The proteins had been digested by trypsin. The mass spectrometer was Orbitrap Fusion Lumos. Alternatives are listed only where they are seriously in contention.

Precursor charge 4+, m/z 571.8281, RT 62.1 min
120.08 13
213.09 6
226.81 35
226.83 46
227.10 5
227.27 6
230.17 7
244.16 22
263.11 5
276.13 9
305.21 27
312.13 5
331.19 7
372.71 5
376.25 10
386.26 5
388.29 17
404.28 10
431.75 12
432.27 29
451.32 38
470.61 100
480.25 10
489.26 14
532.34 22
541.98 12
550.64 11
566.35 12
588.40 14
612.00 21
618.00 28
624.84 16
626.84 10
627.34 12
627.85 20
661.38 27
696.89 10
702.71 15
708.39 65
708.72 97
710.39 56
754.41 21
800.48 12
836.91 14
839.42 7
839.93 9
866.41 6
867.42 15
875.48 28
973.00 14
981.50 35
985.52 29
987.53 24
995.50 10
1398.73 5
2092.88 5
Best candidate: [TMTpro]-AGVEVDDRGFIRVDK[TMTpro], 99%
Mods: a TMTpro tag on the N-terminus and a TMTpro tag on K15
Monoisotopic mass: 2283.2832 Da
Error: +0.0 ppm
Neutral mass: 2283.283 Da
Annotation: [(120.08, "imm(F)"), (305.21, "tag ion"), (376.25, "b1"), (432.27, "y8^3"), (451.32, "y1"), (470.61, "y9^3"), (532.34, "b3"), (541.98, "y11^3"), (566.35, "y2"), (612.00, "b14^3"), (661.38, "b4"), (696.89, "y9-NH3^2"), (754.41, "y10-NH3^2"), (875.48, "b6")]